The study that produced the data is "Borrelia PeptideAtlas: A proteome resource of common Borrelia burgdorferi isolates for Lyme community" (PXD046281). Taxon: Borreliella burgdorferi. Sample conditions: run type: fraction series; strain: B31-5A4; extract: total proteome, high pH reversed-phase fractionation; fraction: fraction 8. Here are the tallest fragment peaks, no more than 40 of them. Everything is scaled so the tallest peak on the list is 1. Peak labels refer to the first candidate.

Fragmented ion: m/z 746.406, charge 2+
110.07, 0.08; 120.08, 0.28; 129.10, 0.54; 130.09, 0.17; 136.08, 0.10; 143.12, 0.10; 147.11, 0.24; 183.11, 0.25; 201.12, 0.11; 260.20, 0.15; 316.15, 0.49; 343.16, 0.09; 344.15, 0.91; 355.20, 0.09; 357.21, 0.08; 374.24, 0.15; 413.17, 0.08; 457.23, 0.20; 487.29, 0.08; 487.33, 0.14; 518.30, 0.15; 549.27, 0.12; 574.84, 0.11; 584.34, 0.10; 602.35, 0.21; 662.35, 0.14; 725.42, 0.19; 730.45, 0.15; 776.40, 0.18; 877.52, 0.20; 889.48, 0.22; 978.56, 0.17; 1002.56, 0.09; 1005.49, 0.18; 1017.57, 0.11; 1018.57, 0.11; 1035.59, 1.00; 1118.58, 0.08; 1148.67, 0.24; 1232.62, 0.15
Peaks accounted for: no ion series assigned
Sequence: unassigned
Observed mass: 1490.797 Da